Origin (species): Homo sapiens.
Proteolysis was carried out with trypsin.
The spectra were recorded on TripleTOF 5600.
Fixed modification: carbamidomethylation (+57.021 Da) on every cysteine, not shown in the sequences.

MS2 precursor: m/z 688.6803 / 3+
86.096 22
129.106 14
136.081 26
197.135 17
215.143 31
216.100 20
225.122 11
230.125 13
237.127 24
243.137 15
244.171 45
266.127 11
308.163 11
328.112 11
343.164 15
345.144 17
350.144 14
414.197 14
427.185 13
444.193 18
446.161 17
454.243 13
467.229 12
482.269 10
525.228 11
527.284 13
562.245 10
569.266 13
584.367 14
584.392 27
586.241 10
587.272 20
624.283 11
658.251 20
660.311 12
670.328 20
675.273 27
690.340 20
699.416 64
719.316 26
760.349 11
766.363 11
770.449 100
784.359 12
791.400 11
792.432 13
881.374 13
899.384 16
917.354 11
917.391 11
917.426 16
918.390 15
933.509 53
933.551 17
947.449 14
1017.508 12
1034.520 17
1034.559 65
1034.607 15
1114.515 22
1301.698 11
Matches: {"EITQDTNDITYADLNLPK": "90%"}
Elemental formula: C89H142N22O34
Calculated mass: 2063.0059 Da
Precursor mass error: +6.4 ppm
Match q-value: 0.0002
Protein: Tyrosine-protein phosphatase non-receptor type substrate 1 (SIRPA, P78324)
Measured neutral mass: 2063.019 Da
Order taken from the database: E1-I2, T3-D5, T6-D8, L14-L16, P17-K18
Assigned peaks:
86.096 imm. L/I
215.143 a2
225.122 b2-H2O
243.137 b2
244.171 y2
343.164 int(NDI)
345.144 int(TQD)
569.266 b5-H2O
584.392 y5
587.272 b5
699.416 y6
770.449 y7
784.359 b7-H2O
899.384 b8-H2O
917.391 b8
933.509 y8
1034.559 y9
1114.515 b10-NH3